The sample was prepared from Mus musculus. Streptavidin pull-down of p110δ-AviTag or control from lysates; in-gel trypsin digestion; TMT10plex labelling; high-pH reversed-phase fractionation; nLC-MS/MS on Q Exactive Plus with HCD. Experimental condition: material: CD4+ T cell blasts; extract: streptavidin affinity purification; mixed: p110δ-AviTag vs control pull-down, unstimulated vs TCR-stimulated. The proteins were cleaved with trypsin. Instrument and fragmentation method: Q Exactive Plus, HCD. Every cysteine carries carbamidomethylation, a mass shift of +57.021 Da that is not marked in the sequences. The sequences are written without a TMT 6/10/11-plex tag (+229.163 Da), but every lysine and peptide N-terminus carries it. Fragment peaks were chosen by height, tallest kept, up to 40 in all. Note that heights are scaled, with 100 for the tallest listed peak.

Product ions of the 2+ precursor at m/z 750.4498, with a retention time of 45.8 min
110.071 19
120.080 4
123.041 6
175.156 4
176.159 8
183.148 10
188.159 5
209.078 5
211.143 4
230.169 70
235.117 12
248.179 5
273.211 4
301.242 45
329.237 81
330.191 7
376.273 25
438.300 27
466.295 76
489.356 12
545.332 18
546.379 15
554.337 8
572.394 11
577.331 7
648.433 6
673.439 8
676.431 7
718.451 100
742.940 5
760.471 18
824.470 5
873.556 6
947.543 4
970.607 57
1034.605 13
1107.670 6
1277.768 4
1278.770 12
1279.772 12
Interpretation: VHPISTM(ox)IK
How sure: 0.99
Mods: oxidation on M7; Elemental formula: C62[13C]8H120N14[15N]2O17S; Error: -6.4 ppm; Intensity explained: 86%; Bond coverage: 5 of 8; Protein match: L-lactate dehydrogenase A chain (Ldha, P06151); Position in protein: 270-278; Observed mass: 1498.885 Da
Annotated peaks: {"Imm-H": 110.07, "int PI-28": 183.15, "int PI": 211.14, "tag ion": 230.17, "int HP": 235.12, "a1": 301.24, "b1": 329.24, "y1": 376.27, "a2": 438.30, "b2": 466.30, "y2": 489.36, "b3-18": 545.33, "y3-64": 572.39, "y8-18(2+)": 577.33, "a4": 648.43, "y4-64": 673.44, "b4": 676.43, "parent-64(2+)": 718.45, "y5-64": 760.47, "y5": 824.47, "y6-64": 873.56, "b7-64": 947.54, "y7-64": 970.61, "y7": 1034.61, "y8-64": 1107.67}